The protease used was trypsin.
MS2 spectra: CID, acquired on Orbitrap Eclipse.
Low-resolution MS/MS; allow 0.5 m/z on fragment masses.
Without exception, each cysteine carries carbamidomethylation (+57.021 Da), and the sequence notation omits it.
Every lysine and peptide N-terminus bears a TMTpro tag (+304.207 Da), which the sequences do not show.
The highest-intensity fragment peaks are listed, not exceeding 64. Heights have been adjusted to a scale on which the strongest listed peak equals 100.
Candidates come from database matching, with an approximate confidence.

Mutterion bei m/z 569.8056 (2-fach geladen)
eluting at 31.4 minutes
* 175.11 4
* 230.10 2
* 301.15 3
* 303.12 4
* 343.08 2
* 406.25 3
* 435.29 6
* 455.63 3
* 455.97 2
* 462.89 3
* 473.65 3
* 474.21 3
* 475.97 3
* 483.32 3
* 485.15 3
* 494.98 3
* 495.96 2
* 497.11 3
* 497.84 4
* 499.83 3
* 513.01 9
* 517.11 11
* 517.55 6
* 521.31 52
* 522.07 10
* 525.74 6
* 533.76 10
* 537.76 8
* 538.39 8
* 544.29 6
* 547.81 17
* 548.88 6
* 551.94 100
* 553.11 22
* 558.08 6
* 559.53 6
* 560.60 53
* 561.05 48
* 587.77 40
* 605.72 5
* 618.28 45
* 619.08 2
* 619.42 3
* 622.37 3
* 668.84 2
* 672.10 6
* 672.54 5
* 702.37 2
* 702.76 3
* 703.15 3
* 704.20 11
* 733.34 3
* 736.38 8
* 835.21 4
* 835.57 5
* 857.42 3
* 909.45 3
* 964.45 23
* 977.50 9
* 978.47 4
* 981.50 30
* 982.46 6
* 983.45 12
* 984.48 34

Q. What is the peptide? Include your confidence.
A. TDTNVER
Probability: 99%
Alternative assignments: none

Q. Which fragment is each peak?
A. 175.11 y1, 406.25 b1, 517.11 y4, 521.31 b2, 560.60 precursor-H2O++, 618.28 y5, 619.08 y5 iso1, 622.37 b3, 733.34 y6, 736.38 b4, 964.45 b6